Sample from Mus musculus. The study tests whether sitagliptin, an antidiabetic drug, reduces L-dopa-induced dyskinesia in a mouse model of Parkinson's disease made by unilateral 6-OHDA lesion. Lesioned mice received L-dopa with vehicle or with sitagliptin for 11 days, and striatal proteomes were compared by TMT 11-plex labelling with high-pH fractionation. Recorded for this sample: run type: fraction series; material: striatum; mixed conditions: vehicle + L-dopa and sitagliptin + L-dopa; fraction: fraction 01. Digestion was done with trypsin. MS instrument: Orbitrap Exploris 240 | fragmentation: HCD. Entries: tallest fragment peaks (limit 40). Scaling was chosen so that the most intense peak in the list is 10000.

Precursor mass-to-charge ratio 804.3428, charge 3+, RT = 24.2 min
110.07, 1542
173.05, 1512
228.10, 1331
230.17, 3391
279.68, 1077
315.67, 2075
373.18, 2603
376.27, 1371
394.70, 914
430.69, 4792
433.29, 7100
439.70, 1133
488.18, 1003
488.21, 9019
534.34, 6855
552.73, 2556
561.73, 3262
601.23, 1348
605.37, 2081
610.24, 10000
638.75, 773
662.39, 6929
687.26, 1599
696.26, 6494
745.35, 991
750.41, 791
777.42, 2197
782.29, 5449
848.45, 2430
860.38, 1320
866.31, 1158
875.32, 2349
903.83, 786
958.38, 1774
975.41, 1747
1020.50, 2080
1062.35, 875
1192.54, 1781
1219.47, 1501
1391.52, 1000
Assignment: [TMT6plex]-ERDDDDEDGDGDADGATGK[TMT6plex]
Chance of being right: 98%
Also possible: none
Chemical formula: C88[13C]8H149N25[15N]2O45 | Calculated monoisotopic mass: 2410.0410 Da | Matched intensity: 89% | Backbone bonds with an ion: 15 of 18 | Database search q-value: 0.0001 | Order not fixed by the main ion series: E1-D3, G11-D12
Ions assigned: b8++ = 610.24, b6++ = 488.21, y2 = 433.29, y5 = 662.39, y3 = 534.34, b10++ = 696.26, b12++ = 782.29, b5++ = 430.69, cleaved tag = 230.17, b4++ = 373.18, b7++ = 552.73, y7 = 848.45, b14++ = 875.32, y6 = 777.42, y4 = 605.37, y9 = 1020.50, b3++ = 315.67, y11 = 1192.54, b6-NH3 = 958.38, b6 = 975.41, b10-H2O++ = 687.26, DG internal = 173.05, b8 = 1219.47, y1 = 376.27, b8-H2O++ = 601.23, b5 = 860.38, b14-H2O++ = 866.31, b10 = 1391.52, b4 = 745.35, b15++ = 903.83, b9++ = 638.75